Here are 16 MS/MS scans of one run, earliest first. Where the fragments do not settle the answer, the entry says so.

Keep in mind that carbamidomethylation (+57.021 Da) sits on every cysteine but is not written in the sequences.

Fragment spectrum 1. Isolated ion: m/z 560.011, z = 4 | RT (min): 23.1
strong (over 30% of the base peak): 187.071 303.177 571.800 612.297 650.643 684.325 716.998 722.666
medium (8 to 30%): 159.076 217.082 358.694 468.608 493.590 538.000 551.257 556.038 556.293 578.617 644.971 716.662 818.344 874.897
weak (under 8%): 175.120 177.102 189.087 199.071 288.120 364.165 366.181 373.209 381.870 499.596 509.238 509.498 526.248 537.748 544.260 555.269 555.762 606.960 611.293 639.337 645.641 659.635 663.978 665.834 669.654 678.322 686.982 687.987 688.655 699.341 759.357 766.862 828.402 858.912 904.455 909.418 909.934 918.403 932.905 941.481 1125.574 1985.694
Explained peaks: {"y(1)": 175.120, "y(2)": 303.177, "y(5)^2+": 358.694, "y(9)^2+": 571.800, "y(11)^2+": 665.834, "y(14)^3+": 578.617, "y(15)^3+": 612.297, "y(16)^3+": 650.643, "y(17)^3+": 684.325, "y(18)^3+": 722.666, "b(2)": 187.071, "b(3)": 288.120, "y(6)-NH3": 828.402, "y(7)-NH3": 941.481, "y(9)-NH3": 1125.574, "y(14)-NH3^2+": 858.912, "a(2)": 159.076, "int(TS)": 189.087, "int(DT-H2O)": 199.071, "int(DT)": 217.082}
Putative IDs: {"ADTDTSCRSTPSLERQEQR": "99%"}
Intensity explained: 60%
Protein: IQ motif and SEC7 domain-containing protein 1 (IQSEC1, Q6DN90)
Species: Homo sapiens
Precursor neutral mass: 2236.015 Da
Residues the ladder does not order: S6-R8, S9-T10, P11-E14, R15-E17

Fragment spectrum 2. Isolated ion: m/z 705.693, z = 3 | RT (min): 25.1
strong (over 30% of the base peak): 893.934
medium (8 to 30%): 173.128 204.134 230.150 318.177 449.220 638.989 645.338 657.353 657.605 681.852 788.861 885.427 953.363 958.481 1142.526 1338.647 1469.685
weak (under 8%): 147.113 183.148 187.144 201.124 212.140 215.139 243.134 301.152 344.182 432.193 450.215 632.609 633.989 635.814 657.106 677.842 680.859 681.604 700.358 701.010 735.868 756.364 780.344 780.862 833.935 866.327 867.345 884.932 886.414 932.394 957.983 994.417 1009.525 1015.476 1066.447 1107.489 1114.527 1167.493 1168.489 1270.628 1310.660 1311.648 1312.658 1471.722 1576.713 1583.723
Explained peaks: {"y(1)": 147.113, "y(2)": 204.134, "y(3)": 318.177, "y(4)": 449.220, "y(6)": 645.338, "y(10)": 1107.489, "y(14)": 1576.713, "y(14)^2+": 788.861, "y(16)^2+": 893.934, "y(17)^2+": 957.983, "y(17)^3+": 638.989, "b(2)": 201.124, "b(13)^2+": 735.868, "b(15)^2+": 833.935, "y(3)-NH3": 301.152, "y(4)-NH3": 432.193, "y(7)-NH3": 756.364, "y(14)-NH3^2+": 780.344, "y(16)-H2O^2+": 884.932, "y(16)-NH3^2+": 885.427, "a(2)": 173.128, "int(TK-H2O)": 212.140, "int(TK)": 230.150, "y(17)^2+ iso1": 958.481}
Putative IDs: {"VTKPIPRSESCSQPVMNGK": "99%"}
Intensity explained: 60%
Protein: Ubiquitin carboxyl-terminal hydrolase 42 (USP42, Q9H9J4)
Species: Homo sapiens
Precursor neutral mass: 2114.057 Da
Residues the ladder does not order: V1-T2, P4-I5, P6-E9, S10-Q13, P14-V15

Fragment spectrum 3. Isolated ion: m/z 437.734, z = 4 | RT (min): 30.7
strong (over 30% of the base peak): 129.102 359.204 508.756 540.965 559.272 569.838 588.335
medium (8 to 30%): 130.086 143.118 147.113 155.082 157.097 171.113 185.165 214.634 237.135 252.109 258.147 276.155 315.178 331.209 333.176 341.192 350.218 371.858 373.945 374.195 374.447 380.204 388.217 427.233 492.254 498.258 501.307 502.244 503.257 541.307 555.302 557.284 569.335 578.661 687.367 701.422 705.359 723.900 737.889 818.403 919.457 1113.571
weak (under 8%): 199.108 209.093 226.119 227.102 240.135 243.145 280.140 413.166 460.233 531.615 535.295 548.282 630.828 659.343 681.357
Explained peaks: {"y(1)": 147.113, "y(2)": 276.155, "y(3)": 333.176, "y(5)": 559.272, "y(5)^2+": 280.140, "y(6)": 687.367, "y(7)": 818.403, "y(8)": 919.457, "y(8)^2+": 460.233, "y(9)^2+": 508.756, "y(10)": 1113.571, "y(10)^2+": 557.284, "y(10)^3+": 371.858, "y(13)^3+": 498.258, "y(13)^4+": 373.945, "b(1)": 157.097, "y(1)-NH3": 130.086, "y(2)-H2O": 258.147, "y(10)-H2O^2+": 548.282, "a(1)": 129.102, "int(PT-CO)": 171.113, "int(PT)": 199.108, "int(PE-H2O)": 209.093, "int(PE)": 227.102, "int(VH)": 237.135, "int(NK)": 243.145, "int(HN)": 252.109, "int(HNK)": 380.204, "int(PEGE)": 413.166, "y(13)^4+ iso1": 374.195, "y(13)^4+ iso2": 374.447}
Putative IDs: {"(+43.01)-LVHNKPPTMKPEGEK": "99%"}
Intensity explained: 52%
Protein: Cysteine-rich protein 2-binding protein (KAT14, Q9H8E8)
Species: Homo sapiens
Precursor neutral mass: 1746.907 Da
Residues the ladder does not order: H3-K5, P11-E12

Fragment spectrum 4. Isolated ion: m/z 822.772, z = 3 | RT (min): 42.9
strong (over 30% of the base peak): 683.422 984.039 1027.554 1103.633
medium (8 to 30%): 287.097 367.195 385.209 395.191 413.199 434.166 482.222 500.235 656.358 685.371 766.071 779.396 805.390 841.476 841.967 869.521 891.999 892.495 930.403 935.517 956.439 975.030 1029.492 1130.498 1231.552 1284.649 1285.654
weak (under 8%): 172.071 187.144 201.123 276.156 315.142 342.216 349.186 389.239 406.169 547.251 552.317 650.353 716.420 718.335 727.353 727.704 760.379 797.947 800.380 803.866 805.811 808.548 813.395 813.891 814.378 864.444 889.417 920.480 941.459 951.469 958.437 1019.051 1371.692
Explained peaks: {"y(6)": 683.422, "y(6)^2+": 342.216, "y(8)": 869.521, "y(10)": 1103.633, "y(10)^2+": 552.317, "y(13)^2+": 716.420, "y(14)^2+": 797.947, "y(15)^2+": 841.476, "y(16)^2+": 891.999, "y(17)^2+": 935.517, "y(18)^2+": 984.039, "y(19)^2+": 1027.554, "b(4)": 413.199, "b(5)": 500.235, "y(18)-H2O^2+": 975.030, "y(19)-NH3^2+": 1019.051, "b(4)-H2O": 395.191, "b(5)-H2O": 482.222, "a(4)": 385.209, "int(IS)": 201.123, "y(16)^2+ iso1": 892.495}
Putative IDs: {"(-17.03)-QSTISPSTSYSLKPHSVPPVSRK": "90%"}
Intensity explained: 57%
Protein: MAX gene-associated protein (MGA, Q8IWI9)
Species: Homo sapiens
Precursor neutral mass: 2465.294 Da
Residues the ladder does not order: Q1-I4, S11-K13, P14-H15, S16-V17, P18-K23

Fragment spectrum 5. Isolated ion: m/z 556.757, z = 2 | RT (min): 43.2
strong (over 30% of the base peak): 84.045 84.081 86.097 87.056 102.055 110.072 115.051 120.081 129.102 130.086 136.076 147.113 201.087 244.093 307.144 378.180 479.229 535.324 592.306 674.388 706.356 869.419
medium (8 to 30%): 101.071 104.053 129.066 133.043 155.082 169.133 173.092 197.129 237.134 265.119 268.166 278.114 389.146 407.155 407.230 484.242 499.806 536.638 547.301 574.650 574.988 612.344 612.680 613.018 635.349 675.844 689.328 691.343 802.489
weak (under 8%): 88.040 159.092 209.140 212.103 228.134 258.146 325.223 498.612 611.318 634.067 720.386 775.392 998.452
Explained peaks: {"y(1)": 147.113, "y(2)": 307.144, "y(3)": 378.180, "y(4)": 479.229, "y(5)": 592.306, "y(6)": 706.356, "y(7)": 869.419, "y(8)": 998.452, "b(1)": 115.051, "b(2)": 244.093, "b(3)": 407.155, "y(1)-H2O": 129.102, "y(1)-NH3": 130.086, "y(6)-NH3": 689.328, "b(3)-H2O": 389.146, "a(1)": 87.056, "int(TA-H2O)": 155.082, "int(TA)": 173.092, "int(NL)": 228.134, "int(YN)": 278.114, "immonium E-H2O": 84.045, "immonium K-NH3": 84.081, "immonium L/I": 86.097, "immonium E": 102.055, "immonium C(cam)": 133.043, "immonium Y": 136.076}
Putative IDs: {"(+43.01)-AEYNLTACK": "99%"}
Intensity explained: 63%
Protein: Zinc finger protein 800 (ZNF800, Q2TB10)
Species: Homo sapiens
Precursor neutral mass: 1111.499 Da
Residues the ladder does not order: none

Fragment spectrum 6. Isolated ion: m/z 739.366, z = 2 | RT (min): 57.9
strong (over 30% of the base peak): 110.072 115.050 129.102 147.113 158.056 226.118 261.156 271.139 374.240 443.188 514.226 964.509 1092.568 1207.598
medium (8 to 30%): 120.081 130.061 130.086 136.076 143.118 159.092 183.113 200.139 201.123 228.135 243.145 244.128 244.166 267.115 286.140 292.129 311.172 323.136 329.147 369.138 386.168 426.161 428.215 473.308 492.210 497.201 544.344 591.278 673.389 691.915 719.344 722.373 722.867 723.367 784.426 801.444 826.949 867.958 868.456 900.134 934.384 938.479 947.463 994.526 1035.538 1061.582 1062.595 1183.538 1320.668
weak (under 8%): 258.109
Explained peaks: {"y(1)": 147.113, "y(2)": 261.156, "y(3)": 374.240, "y(4)": 473.308, "y(5)": 544.344, "y(6)": 673.389, "y(7)": 801.444, "y(8)": 964.509, "y(9)": 1035.538, "y(10)": 1092.568, "y(11)": 1207.598, "y(12)": 1320.668, "b(1)": 158.056, "b(2)": 271.139, "b(3)": 386.168, "b(4)": 443.188, "b(5)": 514.226, "b(8)": 934.384, "y(1)-H2O": 129.102, "y(1)-NH3": 130.086, "y(2)-NH3": 244.128, "y(7)-NH3": 784.426, "b(3)-NH3": 369.138, "b(4)-NH3": 426.161, "b(5)-NH3": 497.201, "a(1)": 130.061, "a(2)": 243.145, "int(IN-CO)": 200.139, "int(IN)": 228.135, "int(QE)": 258.109, "int(LDG)": 286.140, "int(YQ)": 292.129, "int(QEA)": 329.147, "int(QEAV)": 428.215, "int(AYQE)": 492.210, "immonium Y": 136.076}
Putative IDs: {"(+43.01)-NLDGAYQEAVINK": "99%"}
Intensity explained: 71%
Protein: AT-rich interactive domain-containing protein 4B (ARID4B, Q4LE39)
Species: Homo sapiens
Precursor neutral mass: 1476.717 Da
Residues the ladder does not order: none

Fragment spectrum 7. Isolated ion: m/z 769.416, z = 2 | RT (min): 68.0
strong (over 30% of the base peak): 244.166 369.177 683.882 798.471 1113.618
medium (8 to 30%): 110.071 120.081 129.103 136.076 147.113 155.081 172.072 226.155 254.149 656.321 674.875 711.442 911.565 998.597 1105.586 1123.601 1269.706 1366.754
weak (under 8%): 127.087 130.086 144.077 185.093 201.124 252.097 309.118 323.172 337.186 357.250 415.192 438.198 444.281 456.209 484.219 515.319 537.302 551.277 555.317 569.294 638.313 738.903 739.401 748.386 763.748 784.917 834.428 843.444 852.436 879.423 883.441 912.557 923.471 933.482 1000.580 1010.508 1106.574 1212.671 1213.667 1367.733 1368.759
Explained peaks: {"y(1)": 147.113, "y(2)": 244.166, "y(3)": 357.250, "y(4)": 444.281, "y(5)": 515.319, "y(7)": 711.442, "y(8)": 798.471, "y(9)": 911.565, "y(10)": 998.597, "y(11)": 1113.618, "y(13)": 1269.706, "y(14)": 1366.754, "y(14)^2+": 683.882, "b(1)": 172.072, "y(1)-H2O": 129.103, "y(1)-NH3": 130.086, "y(2)-H2O": 226.155, "y(14)-H2O^2+": 674.875, "b(2)-NH3": 252.097, "b(3)-NH3": 309.118, "a(1)": 144.077, "int(PG-CO)": 127.087, "int(PG)": 155.081, "int(SP)": 185.093, "int(SL)": 201.124, "int(PGV)": 254.149, "int(PGVD)": 369.177, "int(PGVDS)": 456.209, "int(PGVDSL)": 569.294}
Putative IDs: {"(+43.01)-QPGVDSLSPVASLPK": "99%"}
Intensity explained: 73%
Protein: Zinc finger MYM-type protein 2 (ZMYM2, Q9UBW7)
Species: Homo sapiens
Precursor neutral mass: 1536.817 Da
Residues the ladder does not order: G3-V4, P9-V10

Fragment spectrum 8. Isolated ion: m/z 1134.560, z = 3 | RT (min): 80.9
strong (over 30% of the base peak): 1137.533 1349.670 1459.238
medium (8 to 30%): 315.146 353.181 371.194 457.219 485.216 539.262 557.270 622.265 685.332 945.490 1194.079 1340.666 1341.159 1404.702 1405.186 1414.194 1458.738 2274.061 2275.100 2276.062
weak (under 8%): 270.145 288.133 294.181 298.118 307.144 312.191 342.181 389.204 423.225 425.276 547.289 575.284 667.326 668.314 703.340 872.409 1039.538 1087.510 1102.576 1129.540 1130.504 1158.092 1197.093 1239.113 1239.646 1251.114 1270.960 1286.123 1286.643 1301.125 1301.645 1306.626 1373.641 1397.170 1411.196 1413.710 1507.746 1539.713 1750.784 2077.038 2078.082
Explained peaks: {"y(2)": 307.144, "y(4)": 622.265, "y(6)": 872.409, "y(8)": 1130.504, "y(18)": 2274.061, "y(18)^2+": 1137.533, "y(19)^2+": 1194.079, "y(22)^2+": 1349.670, "y(23)^2+": 1413.710, "b(4)": 389.204, "b(5)": 575.284, "b(6)": 703.340, "y(22)-H2O^2+": 1340.666, "y(22)-NH3^2+": 1341.159, "y(23)-H2O^2+": 1404.702, "y(23)-NH3^2+": 1405.186, "b(3)-H2O": 270.145, "b(4)-H2O": 371.194, "b(5)-H2O": 557.270, "b(6)-H2O": 685.332, "a(5)": 547.289, "int(TW)": 288.133, "int(PTL-H2O)": 294.181, "int(PTL)": 312.191, "int(WQ)": 315.146, "int(PTLL)": 425.276}
Putative IDs: {"SLSTWQPTLLPNNTVFSRVEEEHLWECK via the M+1 peak": "90%"}
Intensity explained: 57%
Protein: Zinc finger MYM-type protein 3 (ZMYM3, Q14202)
Species: Homo sapiens
Precursor neutral mass: 3400.658 Da (M+1 peak)
Residues the ladder does not order: S1-T4, P7-L9, P11-E20, H23-L24, W25-E26, C27-K28

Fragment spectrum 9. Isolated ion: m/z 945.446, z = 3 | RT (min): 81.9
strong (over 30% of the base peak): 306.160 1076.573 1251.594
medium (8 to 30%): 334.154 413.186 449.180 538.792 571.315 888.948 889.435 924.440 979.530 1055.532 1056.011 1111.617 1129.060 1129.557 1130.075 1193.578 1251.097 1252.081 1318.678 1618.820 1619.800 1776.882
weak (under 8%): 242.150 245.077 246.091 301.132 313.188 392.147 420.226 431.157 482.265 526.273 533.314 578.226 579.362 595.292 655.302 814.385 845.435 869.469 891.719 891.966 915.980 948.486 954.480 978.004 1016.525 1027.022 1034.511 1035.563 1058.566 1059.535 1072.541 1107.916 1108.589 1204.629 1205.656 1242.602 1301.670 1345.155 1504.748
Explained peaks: {"y(4)": 579.362, "y(8)": 979.530, "y(9)": 1076.573, "y(9)^2+": 538.792, "y(10)": 1204.629, "y(11)": 1318.678, "y(12)": 1504.748, "y(13)": 1618.820, "y(14)^2+": 845.435, "y(15)": 1776.882, "y(15)^2+": 888.948, "y(17)^2+": 1027.022, "y(18)^2+": 1055.532, "y(19)^2+": 1129.060, "y(20)^2+": 1193.578, "y(21)^2+": 1251.097, "b(2)": 334.154, "b(3)": 449.180, "b(4)": 578.226, "y(9)-H2O": 1058.566, "y(9)-NH3": 1059.535, "y(11)-NH3": 1301.670, "y(21)-NH3^2+": 1242.602, "a(2)": 306.160, "int(DE)": 245.077, "int(NW)": 301.132, "int(DEF)": 392.147, "int(WDE)": 431.157, "y(21)^2+ iso1": 1251.594}
Putative IDs: {"FWDEFGYLSANWNQPPSSELRYK": "99%"}
Intensity explained: 62%
Protein: ATPase MORC2 (MORC2, Q9Y6X9)
Species: Homo sapiens
Precursor neutral mass: 2833.316 Da
Residues the ladder does not order: F1-W2, Y7-L8, P16-E19, L20-K23

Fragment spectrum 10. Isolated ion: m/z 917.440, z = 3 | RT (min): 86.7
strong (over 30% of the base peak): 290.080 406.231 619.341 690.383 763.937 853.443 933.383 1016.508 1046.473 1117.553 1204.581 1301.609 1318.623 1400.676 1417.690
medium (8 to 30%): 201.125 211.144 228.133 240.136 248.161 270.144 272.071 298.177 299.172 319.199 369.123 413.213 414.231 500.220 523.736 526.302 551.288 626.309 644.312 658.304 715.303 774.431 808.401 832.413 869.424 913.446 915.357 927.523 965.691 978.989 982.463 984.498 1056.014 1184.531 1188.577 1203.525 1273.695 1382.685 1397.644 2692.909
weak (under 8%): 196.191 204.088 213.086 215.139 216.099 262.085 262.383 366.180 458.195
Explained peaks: {"y(2)": 248.161, "y(3)": 319.199, "y(4)": 406.231, "y(6)": 619.341, "y(7)": 690.383, "y(8)": 853.443, "y(9)": 1016.508, "y(10)": 1117.553, "y(11)": 1204.581, "y(12)": 1318.623, "y(13)": 1417.690, "b(2)": 290.080, "b(4)": 500.220, "b(6)": 715.303, "b(8)": 933.383, "b(9)": 1046.473, "y(12)-NH3": 1301.609, "y(13)-NH3": 1400.676, "b(2)-H2O": 272.071, "b(3)-H2O": 369.123, "b(8)-H2O": 915.357, "b(11)-NH3": 1203.525, "a(2)": 262.085, "int(LS)": 201.125, "int(PL)": 211.144, "int(SQ)": 216.099, "int(PLS)": 298.177, "int(PLSQSM)": 644.312}
Putative IDs: {"ECPLSQSMISSIVNSTYYANVSATK": "99%"}
Intensity explained: 71%
Protein: DNA-binding protein SATB2 (SATB2, Q9UPW6)
Species: Homo sapiens
Precursor neutral mass: 2749.298 Da
Residues the ladder does not order: E1-C2, P3-L4, S5-Q6, S7-M8, S10-I12, N20-V21, T24-K25

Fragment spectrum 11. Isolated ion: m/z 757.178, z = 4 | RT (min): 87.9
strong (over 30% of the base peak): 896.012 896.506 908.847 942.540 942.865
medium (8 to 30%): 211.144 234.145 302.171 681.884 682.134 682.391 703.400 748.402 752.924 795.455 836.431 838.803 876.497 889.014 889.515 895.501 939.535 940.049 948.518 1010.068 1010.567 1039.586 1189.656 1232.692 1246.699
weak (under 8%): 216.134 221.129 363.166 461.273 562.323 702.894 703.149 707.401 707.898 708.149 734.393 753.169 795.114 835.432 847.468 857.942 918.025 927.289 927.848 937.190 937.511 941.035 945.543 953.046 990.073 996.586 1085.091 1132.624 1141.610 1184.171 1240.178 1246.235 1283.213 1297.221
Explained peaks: {"y(2)": 234.145, "y(4)": 461.273, "y(5)": 562.323, "y(6)": 748.402, "y(7)": 835.432, "y(8)": 948.518, "y(21)^3+": 795.114, "y(22)^3+": 838.803, "y(23)^3+": 876.497, "y(24)^3+": 908.847, "y(24)^4+": 681.884, "y(25)^3+": 942.540, "b(3)": 302.171, "b(19)^2+": 1039.586, "b(22)^2+": 1232.692, "b(23)^2+": 1283.213, "y(2)-H2O": 216.134, "precursor-NH3^4+": 752.924, "y(24)^4+ iso1": 682.134, "precursor-NH3^4+ iso1": 753.169}
Putative IDs: {"SITPLMLSGIIRRQPVSLDLSWTNISK": "90%"}
Intensity explained: 41%
Protein: Lysine-specific demethylase 2B (KDM2B, Q8NHM5)
Species: Homo sapiens
Precursor neutral mass: 3024.683 Da
Residues the ladder does not order: S1-I2, L7-D19, N24-I25, S26-K27

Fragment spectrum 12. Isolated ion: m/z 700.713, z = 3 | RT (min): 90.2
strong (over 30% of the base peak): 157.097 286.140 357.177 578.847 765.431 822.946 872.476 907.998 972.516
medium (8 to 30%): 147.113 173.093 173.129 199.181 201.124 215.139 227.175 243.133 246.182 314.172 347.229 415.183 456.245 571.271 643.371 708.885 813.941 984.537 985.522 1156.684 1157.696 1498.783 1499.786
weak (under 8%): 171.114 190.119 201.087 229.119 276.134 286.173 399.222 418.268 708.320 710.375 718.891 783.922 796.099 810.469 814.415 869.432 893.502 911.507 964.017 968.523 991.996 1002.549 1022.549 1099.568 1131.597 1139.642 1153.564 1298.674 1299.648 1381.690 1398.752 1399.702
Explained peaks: {"y(1)": 147.113, "y(2)": 246.182, "y(3)": 347.229, "y(4)": 418.268, "y(10)": 1156.684, "y(10)^2+": 578.847, "y(11)^2+": 643.371, "y(12)^2+": 708.885, "y(13)^2+": 765.431, "y(14)^2+": 822.946, "y(15)^2+": 872.476, "y(16)^2+": 907.998, "y(17)^2+": 972.516, "b(1)": 157.097, "b(2)": 286.140, "b(3)": 357.177, "b(4)": 456.245, "b(5)": 571.271, "y(4)-NH3^2+": 201.124, "y(12)-H2O": 1398.752, "y(14)-H2O^2+": 813.941, "int(AV)": 171.114, "int(AT)": 173.093, "int(LI-CO)": 199.181, "int(EA)": 201.087, "int(LI)": 227.175, "int(DL)": 229.119, "int(AVDL)": 399.222, "int(EAVD)": 415.183, "y(10) iso1": 1157.696}
Putative IDs: {"(+43.01)-LEAVDLMEPRLICVATVK": "99%"}
Intensity explained: 75%
Protein: Lethal(3)malignant brain tumor-like protein 2 (L3MBTL2, Q969R5)
Species: Homo sapiens
Precursor neutral mass: 2099.117 Da
Residues the ladder does not order: P9-V14

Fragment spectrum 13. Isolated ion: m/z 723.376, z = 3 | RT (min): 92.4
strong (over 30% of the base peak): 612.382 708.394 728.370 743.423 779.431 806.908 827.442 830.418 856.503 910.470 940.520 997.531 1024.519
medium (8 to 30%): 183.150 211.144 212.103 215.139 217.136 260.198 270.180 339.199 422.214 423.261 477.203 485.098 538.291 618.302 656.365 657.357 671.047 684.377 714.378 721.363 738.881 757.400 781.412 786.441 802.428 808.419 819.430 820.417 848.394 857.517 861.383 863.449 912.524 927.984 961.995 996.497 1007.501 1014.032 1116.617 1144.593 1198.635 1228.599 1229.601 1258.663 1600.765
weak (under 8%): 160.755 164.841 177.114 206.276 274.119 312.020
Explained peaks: {"y(2)": 260.198, "y(3)": 423.261, "y(4)": 538.291, "y(6)": 708.394, "y(7)": 779.431, "y(8)": 910.470, "y(9)": 1024.519, "y(11)": 1228.599, "b(6)": 728.370, "b(7)": 827.442, "b(8)": 940.520, "b(9)": 997.531, "b(10)": 1144.593, "b(11)": 1258.663, "y(9)-NH3": 1007.501, "b(2)-H2O": 212.103, "b(15)-H2O^2+": 806.908, "a(8)": 912.524, "a(10)": 1116.617, "int(VIG)": 270.180, "y(11) iso1": 1229.601}
Putative IDs: {"(+43.01)-VSQVRDVIGFNMAGLDYLK": "99%"}
Intensity explained: 54%
Protein: WD repeat-containing protein 3 (WDR3, Q9UNX4)
Species: Homo sapiens
Precursor neutral mass: 2167.106 Da
Residues the ladder does not order: V1-D6, G14-L15, L18-K19

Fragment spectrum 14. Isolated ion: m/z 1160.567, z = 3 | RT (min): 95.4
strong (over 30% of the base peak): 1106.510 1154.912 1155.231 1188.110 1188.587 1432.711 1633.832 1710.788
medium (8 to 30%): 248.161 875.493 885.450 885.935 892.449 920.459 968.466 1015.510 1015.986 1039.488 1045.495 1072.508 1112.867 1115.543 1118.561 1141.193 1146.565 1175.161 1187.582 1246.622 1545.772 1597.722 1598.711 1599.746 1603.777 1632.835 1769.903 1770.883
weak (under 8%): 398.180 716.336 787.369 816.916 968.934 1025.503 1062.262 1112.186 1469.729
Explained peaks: {"y(2)": 248.161, "y(8)": 875.493, "y(10)": 1118.561, "y(11)": 1246.622, "y(12)": 1432.711, "y(13)": 1545.772, "y(14)": 1632.835, "y(14)^2+": 816.916, "y(15)": 1769.903, "y(15)^2+": 885.450, "y(21)^2+": 1187.582, "b(7)": 920.459, "b(9)": 1106.510, "b(14)": 1597.722, "b(15)": 1710.788, "b(3)-NH3": 398.180, "b(18)-NH3^2+": 1015.986, "a(7)": 892.449, "precursor-NH3^3+": 1154.912, "y(14) iso1": 1633.832}
Putative IDs: {"(-17.03)-QRFMFNIADGGFTELHSLWQNEERAATVTK": "90%"}
Intensity explained: 54%
Protein: Chromodomain-helicase-DNA-binding protein 4 (CHD4, Q14839)
Species: Homo sapiens
Precursor neutral mass: 3478.679 Da
Residues the ladder does not order: Q1-I7, A8-D9, G10-E14, N21-E22, E23-V28, T29-K30

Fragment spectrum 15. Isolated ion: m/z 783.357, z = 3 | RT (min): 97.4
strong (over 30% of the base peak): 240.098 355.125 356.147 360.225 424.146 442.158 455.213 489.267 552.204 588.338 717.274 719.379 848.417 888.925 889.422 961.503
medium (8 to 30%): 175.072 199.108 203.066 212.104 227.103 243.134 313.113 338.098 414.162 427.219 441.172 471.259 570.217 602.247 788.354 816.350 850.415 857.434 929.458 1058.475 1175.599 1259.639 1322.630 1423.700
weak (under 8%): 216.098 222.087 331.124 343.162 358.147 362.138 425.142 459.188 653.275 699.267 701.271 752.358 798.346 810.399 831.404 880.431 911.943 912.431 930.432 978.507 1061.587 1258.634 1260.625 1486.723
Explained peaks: {"y(3)": 360.225, "y(4)": 489.267, "y(5)": 588.338, "y(6)": 719.379, "y(7)": 848.417, "y(8)": 961.503, "y(10)": 1175.599, "b(4)": 459.188, "y(4)-H2O": 471.259, "y(7)-NH3": 831.404, "b(2)-NH3": 240.098, "b(3)-NH3": 355.125, "b(4)-H2O": 441.172, "b(4)-NH3": 442.158, "b(5)-H2O": 570.217, "int(DS-CO)": 175.072, "int(Q(+0.98)P-CO)": 199.108, "int(DS)": 203.066, "int(Q(+0.98)P)": 227.103, "int(LE)": 243.134, "int(QDS-H2O)": 313.113, "int(QDS)": 331.124, "int(VEN)": 343.162, "int(Q(+0.98)PE)": 356.147, "int(PEEV)": 455.213}
Putative IDs: {"QQDSQ(+0.98)PEEVMDVLEMVENVK": "55%", "Q(+0.98)QDSQPEEVMDVLEMVENVK": "25%", "QQDSQPEEVMDVLEMVENVK via the M+1 peak": "10%"}
Protein: Pinin (PNN, Q9H307)
Species: Homo sapiens
Precursor neutral mass: 2347.049 Da

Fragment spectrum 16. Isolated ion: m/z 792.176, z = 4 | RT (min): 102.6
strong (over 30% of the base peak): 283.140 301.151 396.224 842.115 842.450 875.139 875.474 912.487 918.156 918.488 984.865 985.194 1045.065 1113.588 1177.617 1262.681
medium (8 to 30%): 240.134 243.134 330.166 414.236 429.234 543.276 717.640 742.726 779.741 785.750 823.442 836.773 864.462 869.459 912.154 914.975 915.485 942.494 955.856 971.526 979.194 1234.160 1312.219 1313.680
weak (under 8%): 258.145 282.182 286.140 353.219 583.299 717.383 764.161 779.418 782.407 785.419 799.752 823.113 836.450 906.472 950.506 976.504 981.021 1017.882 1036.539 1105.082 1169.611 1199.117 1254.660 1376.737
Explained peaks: {"y(7)": 864.462, "y(15)^2+": 914.975, "y(16)^2+": 971.526, "y(17)^2+": 1045.065, "y(18)^2+": 1113.588, "y(18)^3+": 742.726, "y(19)^2+": 1177.617, "y(19)^3+": 785.419, "y(20)^2+": 1234.160, "y(20)^3+": 823.113, "y(21)^2+": 1262.681, "y(21)^3+": 842.115, "y(22)^2+": 1312.219, "y(22)^3+": 875.139, "y(23)^2+": 1376.737, "y(23)^3+": 918.156, "y(24)^3+": 955.856, "y(25)^3+": 984.865, "y(26)^3+": 1017.882, "b(3)": 301.151, "b(4)": 414.236, "b(5)": 543.276, "y(15)-NH3^2+": 906.472, "y(17)-NH3^2+": 1036.539, "y(18)-NH3^2+": 1105.082, "b(3)-H2O": 283.140, "b(4)-H2O": 396.224, "int(LE)": 243.134, "int(EVG)": 286.140, "int(SLE)": 330.166, "int(VSLE)": 429.234, "y(19)^3+ iso1": 785.750, "y(21)^3+ iso1": 842.450, "y(22)^3+ iso1": 875.474, "y(23)^3+ iso1": 918.488, "y(25)^3+ iso1": 985.194}
Putative IDs: {"(+43.01)-AVSLEVGLQHFLSFLSSMRRPILACYK": "99%"}
Intensity explained: 80%
Protein: Protein PML (PML, P29590)
Species: Homo sapiens
Precursor neutral mass: 3164.675 Da
Residues the ladder does not order: S13-R20, P21-K27

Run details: Sample source (organism): Homo sapiens. Sample details: strain: U2OS; treatment: hydroxyurea; time: 24 h; extract: His10-SUMO-2 conjugate purification (denaturing). Peptides were produced with trypsin as the protease. MS/MS fragmentation: HCD.